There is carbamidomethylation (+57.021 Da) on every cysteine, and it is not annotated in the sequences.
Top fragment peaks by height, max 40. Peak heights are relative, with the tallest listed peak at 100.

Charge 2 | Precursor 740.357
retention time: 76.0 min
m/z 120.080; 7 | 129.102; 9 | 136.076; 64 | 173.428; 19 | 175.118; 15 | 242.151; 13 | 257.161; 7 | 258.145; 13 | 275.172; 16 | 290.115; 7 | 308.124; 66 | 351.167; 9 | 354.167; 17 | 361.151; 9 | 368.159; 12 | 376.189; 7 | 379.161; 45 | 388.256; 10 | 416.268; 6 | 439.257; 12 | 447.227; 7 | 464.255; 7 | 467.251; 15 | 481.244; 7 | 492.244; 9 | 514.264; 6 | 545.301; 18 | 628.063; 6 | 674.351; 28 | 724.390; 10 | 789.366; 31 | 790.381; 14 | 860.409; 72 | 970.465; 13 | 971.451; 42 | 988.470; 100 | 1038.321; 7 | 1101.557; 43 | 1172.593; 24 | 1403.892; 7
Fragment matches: 175.118 (y(1) +R), 416.268 (y(3) +QL), 545.301 (y(4) +E), 674.351 (y(5) +E), 789.366 (y(6) +D), 860.409 (y(7) +A), 988.470 (y(8) +Q), 1101.557 (y(9) +I), 1172.593 (y(10) +A), 308.124 (b(3) +SGY), 379.161 (b(4) +A), 492.244 (b(5) +I), 970.465 (y(8)-H2O), 971.451 (y(8)-NH3), 290.115 (b(3)-H2O), 361.151 (b(4)-H2O), 351.167 (a(4)), 242.151 (internal IQ), 136.076 (imm(Y))
Best hit: SGYAIQADEEQLR (99%)
Modifications: none; Molecular formula: C62H98N18O24; Explained intensity: 74%; Cleavages seen: 9 of 12; Source protein: Nucleoporin p54 (NUP54, Q7Z3B4); Protein positions: 399-411; Organism: Homo sapiens; Measured neutral mass: 1478.699 Da; Stretches of unproven order: S1-Y3, Q11-L12

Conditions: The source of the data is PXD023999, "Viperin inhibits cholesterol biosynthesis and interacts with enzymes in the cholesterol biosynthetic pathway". This sample is of Homo sapiens origin. The sample: strain: HEK293T; material: cells; genotype: 3x-FLAG empty vector; treatment: anti-FLAG pull-down; extract: anti-FLAG immunoprecipitation. Proteolysis was carried out with trypsin. How were the spectra acquired? On Orbitrap Fusion, using HCD.